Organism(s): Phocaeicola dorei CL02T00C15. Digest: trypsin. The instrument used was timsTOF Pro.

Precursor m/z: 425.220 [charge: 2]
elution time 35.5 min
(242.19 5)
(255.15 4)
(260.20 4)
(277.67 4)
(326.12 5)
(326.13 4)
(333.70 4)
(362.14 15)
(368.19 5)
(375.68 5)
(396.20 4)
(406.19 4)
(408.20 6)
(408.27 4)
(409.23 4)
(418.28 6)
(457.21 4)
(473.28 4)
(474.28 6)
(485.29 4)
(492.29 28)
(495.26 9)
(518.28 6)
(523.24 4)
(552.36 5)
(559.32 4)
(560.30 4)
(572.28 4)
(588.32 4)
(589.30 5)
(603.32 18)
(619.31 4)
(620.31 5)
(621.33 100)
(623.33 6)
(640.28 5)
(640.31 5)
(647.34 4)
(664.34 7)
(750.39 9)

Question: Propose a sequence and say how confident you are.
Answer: DIEMTLK (probable)

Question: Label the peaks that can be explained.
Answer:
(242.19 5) y2-H2O
(255.15 4) ?
(260.20 4) y2
(277.67 4) ?
(326.12 5) ?
(326.13 4) ?
(333.70 4) ?
(362.14 15) int. EMT
(368.19 5) ?
(375.68 5) ?
(396.20 4) ?
(406.19 4) ?
(408.20 6) ?
(408.27 4) ?
(409.23 4) ?
(418.28 6) ?
(457.21 4) ?
(473.28 4) ?
(474.28 6) y4-H2O
(485.29 4) ?
(492.29 28) y4
(495.26 9) ?
(518.28 6) ?
(523.24 4) ?
(552.36 5) ?
(559.32 4) ?
(560.30 4) ?
(572.28 4) ?
(588.32 4) ?
(589.30 5) ?
(603.32 18) y5-H2O
(619.31 4) ?
(620.31 5) ?
(621.33 100) y5
(623.33 6) ?
(640.28 5) ?
(640.31 5) ?
(647.34 4) ?
(664.34 7) ?
(750.39 9) ?